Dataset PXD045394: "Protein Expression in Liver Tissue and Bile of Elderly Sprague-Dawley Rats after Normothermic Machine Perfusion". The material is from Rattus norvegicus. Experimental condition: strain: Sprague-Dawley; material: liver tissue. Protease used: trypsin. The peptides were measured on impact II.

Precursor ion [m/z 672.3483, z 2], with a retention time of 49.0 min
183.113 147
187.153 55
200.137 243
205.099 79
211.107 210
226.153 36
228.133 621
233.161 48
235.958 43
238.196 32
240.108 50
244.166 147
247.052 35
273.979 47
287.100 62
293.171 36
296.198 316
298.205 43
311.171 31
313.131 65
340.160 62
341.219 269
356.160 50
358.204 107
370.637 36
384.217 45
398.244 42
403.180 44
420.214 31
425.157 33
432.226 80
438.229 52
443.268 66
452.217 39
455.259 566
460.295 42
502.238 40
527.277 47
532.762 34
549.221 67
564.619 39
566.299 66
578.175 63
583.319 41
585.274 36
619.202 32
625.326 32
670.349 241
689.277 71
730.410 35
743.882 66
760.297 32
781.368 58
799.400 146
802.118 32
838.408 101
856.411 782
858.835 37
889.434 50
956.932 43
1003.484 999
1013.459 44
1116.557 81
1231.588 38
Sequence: LNIFGESQPNPK
Confidence in the match: 0.99
Modified residues: none
Calculated mass: 1342.6881 Da
Precursor mass error: -4.5 ppm
Share of listed intensity explained: 67%
Backbone bonds with an ion: 9 of 11
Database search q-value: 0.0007
Organism: Rattus norvegicus
Cleavage: one end was not made by the enzyme
Order not fixed by the main ion series: L1-N2, P11-K12
What each peak is: 244.166 y2, 358.204 y3, 455.259 y4, 583.319 y5, 670.349 y6, 799.400 y7, 856.411 y8, 1003.484 y9, 502.238 y9 2+, 1116.557 y10, 228.133 b2, 341.219 b3, 889.434 b8, 226.153 y2-H2O, 438.229 y4-NH3, 566.299 y5-NH3, 838.408 y8-H2O, 211.107 b2-NH3, 200.137 a2, 340.160 int QPN